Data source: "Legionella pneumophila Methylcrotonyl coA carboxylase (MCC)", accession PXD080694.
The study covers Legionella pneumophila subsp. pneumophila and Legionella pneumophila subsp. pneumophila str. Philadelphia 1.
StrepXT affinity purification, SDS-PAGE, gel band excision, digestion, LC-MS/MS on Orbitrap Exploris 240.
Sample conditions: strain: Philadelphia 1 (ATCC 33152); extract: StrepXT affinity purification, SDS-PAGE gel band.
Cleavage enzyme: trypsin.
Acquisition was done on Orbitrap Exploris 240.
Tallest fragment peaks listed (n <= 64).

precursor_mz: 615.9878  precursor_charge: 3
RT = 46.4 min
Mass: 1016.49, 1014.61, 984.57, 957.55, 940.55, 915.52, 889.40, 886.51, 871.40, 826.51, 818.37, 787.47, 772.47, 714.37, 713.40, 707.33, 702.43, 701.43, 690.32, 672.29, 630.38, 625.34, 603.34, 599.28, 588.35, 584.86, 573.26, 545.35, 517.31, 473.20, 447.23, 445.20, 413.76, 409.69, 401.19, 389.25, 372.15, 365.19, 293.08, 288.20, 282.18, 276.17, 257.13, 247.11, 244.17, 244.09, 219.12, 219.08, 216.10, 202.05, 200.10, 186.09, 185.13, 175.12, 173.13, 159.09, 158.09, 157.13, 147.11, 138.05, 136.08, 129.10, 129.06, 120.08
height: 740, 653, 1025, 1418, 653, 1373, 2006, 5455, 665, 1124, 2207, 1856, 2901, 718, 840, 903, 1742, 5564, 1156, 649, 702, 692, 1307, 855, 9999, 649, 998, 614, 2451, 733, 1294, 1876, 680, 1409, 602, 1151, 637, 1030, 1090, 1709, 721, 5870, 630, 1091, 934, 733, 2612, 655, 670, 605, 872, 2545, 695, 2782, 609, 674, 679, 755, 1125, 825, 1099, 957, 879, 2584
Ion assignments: 175.12 -> y1+ +R; 276.17 -> y2+ +T; 389.25 -> y3+ +I; 517.31 -> y4+ +Q; 588.35 -> y5+ +A; 701.43 -> y6+ +L; 772.47 -> y7+ +A; 886.51 -> y8+ +N; 957.55 -> y9+ +A; 447.23 -> b4+; 690.32 -> b7+ +GGE; 818.37 -> b8+ +Q; 889.40 -> b9+ +A; 158.09 -> y1-NH3+; 282.18 -> b3-H2O+; 672.29 -> b7-H2O+; 871.40 -> b9-H2O+; 173.13 -> a2+; 157.13 -> int(AL-CO); 185.13 -> int(AL); 186.09 -> int(AN); 200.10 -> int(QA); 219.12 -> int(VM(ox)-CO); 244.09 -> int(GGE); 247.11 -> int(VM(ox)); 257.13 -> int(AAN); 372.15 -> int(GGEQ)
Proposed sequence: ISVM(ox)GGEQAANALAQITR
ID confidence: fair, 75%